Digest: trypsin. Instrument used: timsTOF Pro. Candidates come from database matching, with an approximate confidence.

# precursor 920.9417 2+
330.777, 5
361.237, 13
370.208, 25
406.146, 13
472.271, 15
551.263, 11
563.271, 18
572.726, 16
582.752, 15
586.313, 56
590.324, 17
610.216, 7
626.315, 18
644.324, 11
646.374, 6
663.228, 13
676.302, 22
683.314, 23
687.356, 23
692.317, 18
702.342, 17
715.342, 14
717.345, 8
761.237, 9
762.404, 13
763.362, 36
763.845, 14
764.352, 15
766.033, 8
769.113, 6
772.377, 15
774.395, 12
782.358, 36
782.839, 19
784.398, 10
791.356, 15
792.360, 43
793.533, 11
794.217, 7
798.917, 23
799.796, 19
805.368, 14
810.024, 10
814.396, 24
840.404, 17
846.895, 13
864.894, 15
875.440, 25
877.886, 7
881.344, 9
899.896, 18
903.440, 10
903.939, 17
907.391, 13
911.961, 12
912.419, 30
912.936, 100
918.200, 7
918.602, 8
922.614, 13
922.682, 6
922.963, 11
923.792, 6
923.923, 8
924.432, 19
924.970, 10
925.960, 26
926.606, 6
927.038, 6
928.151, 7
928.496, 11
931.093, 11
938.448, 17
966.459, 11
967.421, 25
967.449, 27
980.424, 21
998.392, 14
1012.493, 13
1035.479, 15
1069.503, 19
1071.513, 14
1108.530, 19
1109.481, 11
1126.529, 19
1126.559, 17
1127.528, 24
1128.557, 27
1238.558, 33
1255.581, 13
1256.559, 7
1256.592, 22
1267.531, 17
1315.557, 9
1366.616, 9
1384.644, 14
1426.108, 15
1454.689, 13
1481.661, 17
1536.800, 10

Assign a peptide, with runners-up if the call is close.
LTTAAQEGGHNDGVETIK
Estimated confidence: almost certain
Other possibilities: none found

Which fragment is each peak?
m/z 586.313: b6+
m/z 782.358: b16-H2O++
m/z 763.362: y15++
m/z 1238.558: y12-NH3+
m/z 875.440: y8+
m/z 1127.528: y11+ iso1
m/z 683.314: y13-H2O++
m/z 676.302: b14++
m/z 1108.530: y11-H2O+
m/z 782.839: b16-NH3++
m/z 1126.529: y11+
m/z 692.317: y13++
m/z 791.356: b16++
m/z 472.271: y4-H2O+
m/z 772.377: b8+
m/z 805.368: y16-NH3++
m/z 1012.493: y9+
m/z 1454.689: y14+
m/z 361.237: y3+
m/z 1255.581: y12+
m/z 966.459: b10+
m/z 1366.616: y13-NH3+
m/z 646.374: y6+